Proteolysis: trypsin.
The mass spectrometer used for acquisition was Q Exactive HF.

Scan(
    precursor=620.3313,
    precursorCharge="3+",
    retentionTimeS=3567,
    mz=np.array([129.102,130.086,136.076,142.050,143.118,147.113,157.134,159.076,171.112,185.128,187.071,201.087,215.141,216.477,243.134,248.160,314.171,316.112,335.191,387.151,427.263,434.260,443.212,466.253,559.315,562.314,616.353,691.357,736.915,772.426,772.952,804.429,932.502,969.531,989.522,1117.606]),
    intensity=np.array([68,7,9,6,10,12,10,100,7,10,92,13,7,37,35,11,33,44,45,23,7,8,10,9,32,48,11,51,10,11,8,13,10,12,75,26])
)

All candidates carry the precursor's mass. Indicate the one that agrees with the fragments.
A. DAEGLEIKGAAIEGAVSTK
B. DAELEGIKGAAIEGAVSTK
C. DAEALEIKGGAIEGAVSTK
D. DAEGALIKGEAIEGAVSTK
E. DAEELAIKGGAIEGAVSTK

Answer C: DAEALEIKGGAIEGAVSTK. Matched fragment ions of the b and y series: 9 for A, 9 for B, 15 for C, 9 for D and 13 for E.

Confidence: high, 99%
Identified fragments: 129.102 -> y1-H2O, 130.086 -> y1-NH3, 143.118 -> int. AV-CO, 147.113 -> y1, 157.134 -> int. AL-CO, 159.076 -> a2, 171.112 -> int. AV, 185.128 -> int. AL, 187.071 -> b2, 201.087 -> int. AE, 243.134 -> int. LE, 248.160 -> y2, 314.171 -> int. EAL, 316.112 -> b3, 335.191 -> y3, 387.151 -> b4, 434.260 -> y4, 443.212 -> int. EALE, 559.315 -> y12 2+, 562.314 -> y6, 691.357 -> y7, 736.915 -> y15 2+, 772.426 -> y16 2+, 932.502 -> y10, 989.522 -> y11, 1117.606 -> y12